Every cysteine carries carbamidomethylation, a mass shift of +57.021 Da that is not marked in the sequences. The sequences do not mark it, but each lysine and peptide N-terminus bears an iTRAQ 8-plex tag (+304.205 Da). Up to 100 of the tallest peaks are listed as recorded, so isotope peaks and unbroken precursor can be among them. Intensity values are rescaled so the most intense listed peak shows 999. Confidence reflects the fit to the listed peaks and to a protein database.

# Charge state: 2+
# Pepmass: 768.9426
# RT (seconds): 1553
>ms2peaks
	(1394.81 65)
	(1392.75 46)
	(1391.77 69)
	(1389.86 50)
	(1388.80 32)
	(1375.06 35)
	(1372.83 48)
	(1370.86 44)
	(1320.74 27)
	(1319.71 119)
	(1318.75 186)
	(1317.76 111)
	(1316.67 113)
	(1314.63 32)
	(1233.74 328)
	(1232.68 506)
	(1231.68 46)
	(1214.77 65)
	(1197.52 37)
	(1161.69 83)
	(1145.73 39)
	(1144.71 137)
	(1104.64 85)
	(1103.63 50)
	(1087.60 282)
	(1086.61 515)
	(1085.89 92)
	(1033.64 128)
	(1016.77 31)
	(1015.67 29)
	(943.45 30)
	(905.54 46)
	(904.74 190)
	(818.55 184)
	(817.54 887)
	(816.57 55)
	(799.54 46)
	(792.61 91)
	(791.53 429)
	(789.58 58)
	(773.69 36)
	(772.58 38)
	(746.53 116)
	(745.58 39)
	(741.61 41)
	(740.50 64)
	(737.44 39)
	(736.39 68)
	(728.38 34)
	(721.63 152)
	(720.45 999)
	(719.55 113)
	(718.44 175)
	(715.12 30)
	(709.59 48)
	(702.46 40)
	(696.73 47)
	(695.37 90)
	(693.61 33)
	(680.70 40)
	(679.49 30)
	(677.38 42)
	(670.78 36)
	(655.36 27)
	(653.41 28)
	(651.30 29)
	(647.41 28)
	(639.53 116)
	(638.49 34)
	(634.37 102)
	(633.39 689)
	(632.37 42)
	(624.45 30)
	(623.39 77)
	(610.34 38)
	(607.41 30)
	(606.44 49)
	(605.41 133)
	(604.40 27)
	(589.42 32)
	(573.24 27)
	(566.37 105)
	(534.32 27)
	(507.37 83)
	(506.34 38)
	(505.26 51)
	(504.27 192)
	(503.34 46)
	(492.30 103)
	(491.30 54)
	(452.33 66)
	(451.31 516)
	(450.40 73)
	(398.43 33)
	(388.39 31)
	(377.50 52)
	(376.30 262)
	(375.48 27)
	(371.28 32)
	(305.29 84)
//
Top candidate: AQEIAPGDK - 99%
Modifications: only the fixed ones
Formula: C53[13C]14H113N17[15N]2O21
Precursor mass error: -4.1 ppm
Matched intensity: 61%
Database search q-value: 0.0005
Observed mass: 1535.871 Da
Order taken from the database: none
Assignments: 376.30 b1; 451.31 y1; 452.33 y1 iso1; 504.27 b2; 505.26 b2 iso1; 566.37 y2; 605.41 a3 or y3-H2O; 623.39 y3; 624.45 y3 iso1; 633.39 b3; 634.37 b3 iso1; 702.46 y4-H2O; 718.44 a4; 720.45 y4; 721.63 y4 iso1; 728.38 b4-H2O; 746.53 b4; 791.53 y5; 792.61 y5 iso1; 799.54 b5-H2O; 817.54 b5; 818.55 b5 iso1; 904.74 y6; 905.54 y6 iso1; 1015.67 y7-H2O; 1033.64 y7; 1086.61 b8; 1087.60 b8 iso1; 1144.71 y8-NH3; 1145.73 y8-NH3 iso1; 1161.69 y8

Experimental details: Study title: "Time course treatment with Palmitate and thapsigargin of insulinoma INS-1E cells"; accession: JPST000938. The sample originates from Rattus rattus. Experimental condition: material: INS-1E insulinoma cells; strain: INS-1E. enzyme=trypsin. Mass spectrometer LTQ Orbitrap Velos, fragmentation CID. MS2 resolution: low (0.5 m/z tolerance).